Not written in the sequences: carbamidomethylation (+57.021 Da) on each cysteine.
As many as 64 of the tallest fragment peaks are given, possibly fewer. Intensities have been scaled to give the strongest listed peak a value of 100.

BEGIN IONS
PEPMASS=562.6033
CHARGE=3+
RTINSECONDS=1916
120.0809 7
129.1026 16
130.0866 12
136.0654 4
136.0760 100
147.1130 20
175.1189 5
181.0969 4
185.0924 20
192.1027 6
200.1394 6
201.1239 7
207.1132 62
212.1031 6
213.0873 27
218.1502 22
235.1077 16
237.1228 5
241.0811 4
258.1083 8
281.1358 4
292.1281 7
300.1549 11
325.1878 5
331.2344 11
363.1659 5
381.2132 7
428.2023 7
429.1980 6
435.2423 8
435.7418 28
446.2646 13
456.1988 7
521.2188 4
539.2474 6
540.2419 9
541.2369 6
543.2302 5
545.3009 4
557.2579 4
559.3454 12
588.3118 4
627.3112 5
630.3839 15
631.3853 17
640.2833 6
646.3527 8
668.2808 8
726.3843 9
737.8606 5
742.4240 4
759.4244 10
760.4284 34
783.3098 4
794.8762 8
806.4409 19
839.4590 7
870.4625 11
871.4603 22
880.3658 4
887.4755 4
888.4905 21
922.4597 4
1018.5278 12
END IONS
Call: PDFGGGHPDPNLTYAK
Match confidence: probable
Lower-ranked matches: none found
Theoretical neutral mass: 1684.7845 Da | Matched intensity: 40% | Backbone bonds with an ion: 7 of 15 | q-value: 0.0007 | Precursor neutral mass: 1684.788 Da
Annotated peaks:
y1	147.1130
y2	218.1502
y3	381.2132
y7	806.4409
y9	1018.5278
y15²⁺	794.8762
b2	213.0873
b7	668.2808
b9	880.3658
y1-H2O	129.1026
y1-NH3	130.0866
y2-H2O	200.1394
y2-NH3	201.1239
a2	185.0924
a7	640.2833
internal PNL	325.1878
imm F	120.0809
imm Y	136.0760

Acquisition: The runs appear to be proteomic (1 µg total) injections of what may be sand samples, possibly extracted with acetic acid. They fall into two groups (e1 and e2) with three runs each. The digestion used trypsin. Fragmentation used: HCD.